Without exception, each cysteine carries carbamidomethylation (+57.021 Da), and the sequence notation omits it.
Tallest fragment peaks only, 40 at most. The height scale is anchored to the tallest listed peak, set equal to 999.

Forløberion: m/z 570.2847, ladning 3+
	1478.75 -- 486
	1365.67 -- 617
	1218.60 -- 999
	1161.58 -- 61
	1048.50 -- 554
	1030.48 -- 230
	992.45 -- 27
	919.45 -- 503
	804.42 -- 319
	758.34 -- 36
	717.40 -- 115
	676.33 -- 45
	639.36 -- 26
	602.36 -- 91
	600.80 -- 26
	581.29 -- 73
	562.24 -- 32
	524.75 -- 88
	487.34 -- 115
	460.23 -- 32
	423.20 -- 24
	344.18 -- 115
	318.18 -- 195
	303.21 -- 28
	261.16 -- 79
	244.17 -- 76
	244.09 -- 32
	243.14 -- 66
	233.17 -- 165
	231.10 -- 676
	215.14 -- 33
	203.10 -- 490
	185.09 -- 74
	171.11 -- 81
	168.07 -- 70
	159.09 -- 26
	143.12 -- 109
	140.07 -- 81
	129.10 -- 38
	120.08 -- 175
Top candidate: TELFGLEDSDDALRK
Conf.: firm
Chemical formula: C73H117N19O28
Share of listed intensity explained: 92%
Bond coverage: 11 of 14
Source protein: Vesicle transport protein USE1 (LOC113504532, A0A7E5WR94)
Organism: Trichoplusia ni
Observed mass: 1707.832 Da
Order not shown by the fragments: T1-E2, A12-L13, R14-K15
Peak labels: 120.08 -> immonium F | 129.10 -> y1-H2O | 143.12 -> int. GL-CO | 171.11 -> int. GL | 203.10 -> a2 | 215.14 -> int. EL-CO | 231.10 -> b2 | 233.17 -> int. LF-CO | 243.14 -> int. EL | 244.17 -> y4^2 | 261.16 -> int. LF | 303.21 -> y2 | 318.18 -> int. LFG | 344.18 -> b3 | 460.23 -> y8^2 | 487.34 -> y4 | 524.75 -> y9^2 | 581.29 -> y10^2 | 600.80 -> y11-H2O^2 | 602.36 -> y5 | 804.42 -> y7 | 919.45 -> y8 | 992.45 -> b9 | 1030.48 -> y9-H2O | 1048.50 -> y9 | 1161.58 -> y10 | 1218.60 -> y11 | 1365.67 -> y12 | 1478.75 -> y13

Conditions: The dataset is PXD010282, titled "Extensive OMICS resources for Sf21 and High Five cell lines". The study's record names Spodoptera frugiperda and Trichoplusia ni. Experimental condition: strain: High Five; material: cells; extract: tryptic peptides, high pH reversed-phase prefractionated; method: MaxQuant Andromeda peak list, HCD FTMS. Peptides were generated by digestion with trypsin. The software merged each recognised isotope cluster into one peak at charge 1.